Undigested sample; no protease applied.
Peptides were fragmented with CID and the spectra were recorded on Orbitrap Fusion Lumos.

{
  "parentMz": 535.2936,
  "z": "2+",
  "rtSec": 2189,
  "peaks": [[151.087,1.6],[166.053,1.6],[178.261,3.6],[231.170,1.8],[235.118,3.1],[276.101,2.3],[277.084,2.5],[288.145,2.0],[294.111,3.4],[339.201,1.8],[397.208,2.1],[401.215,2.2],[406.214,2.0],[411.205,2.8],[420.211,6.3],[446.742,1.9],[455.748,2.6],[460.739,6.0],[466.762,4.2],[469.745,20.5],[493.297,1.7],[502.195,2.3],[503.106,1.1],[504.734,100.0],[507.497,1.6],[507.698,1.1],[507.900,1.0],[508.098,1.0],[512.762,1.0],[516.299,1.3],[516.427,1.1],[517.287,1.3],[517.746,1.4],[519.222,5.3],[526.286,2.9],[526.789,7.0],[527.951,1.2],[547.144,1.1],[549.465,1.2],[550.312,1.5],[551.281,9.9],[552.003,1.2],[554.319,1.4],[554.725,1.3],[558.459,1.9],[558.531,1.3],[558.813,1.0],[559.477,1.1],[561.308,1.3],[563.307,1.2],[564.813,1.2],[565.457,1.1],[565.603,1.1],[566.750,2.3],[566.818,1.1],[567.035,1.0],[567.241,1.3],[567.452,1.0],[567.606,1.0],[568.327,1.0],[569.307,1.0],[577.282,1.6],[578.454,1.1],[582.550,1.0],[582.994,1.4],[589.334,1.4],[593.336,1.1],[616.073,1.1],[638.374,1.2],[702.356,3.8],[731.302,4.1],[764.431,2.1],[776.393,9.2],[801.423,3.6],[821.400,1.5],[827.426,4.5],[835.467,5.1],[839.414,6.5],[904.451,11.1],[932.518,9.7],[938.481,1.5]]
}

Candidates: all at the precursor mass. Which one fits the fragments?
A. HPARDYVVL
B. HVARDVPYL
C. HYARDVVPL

A fits best.

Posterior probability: 99%
Matched peaks:
- 231.170: y2
- 235.118: b2
- 288.145: b3-H2O
- 411.205: b7-H2O++
- 420.211: b7++
- 460.739: b8-H2O++
- 466.762: y8++
- 469.745: b8++
- 493.297: y4
- 526.286: precursor-H2O++
- 577.282: b5
- 702.356: internal PARDYV
- 764.431: y6
- 821.400: b7-H2O
- 835.467: y7
- 839.414: b7
- 932.518: y8
- 938.481: b8
Apparently also in the isolation window: LPQPDPQQM[+15.9949] (2+, m/z 535.25): y1 166.053, y2 294.111, b3 339.201, y4 519.222, b5 551.281, y6 731.302, b7 776.393, b8 904.451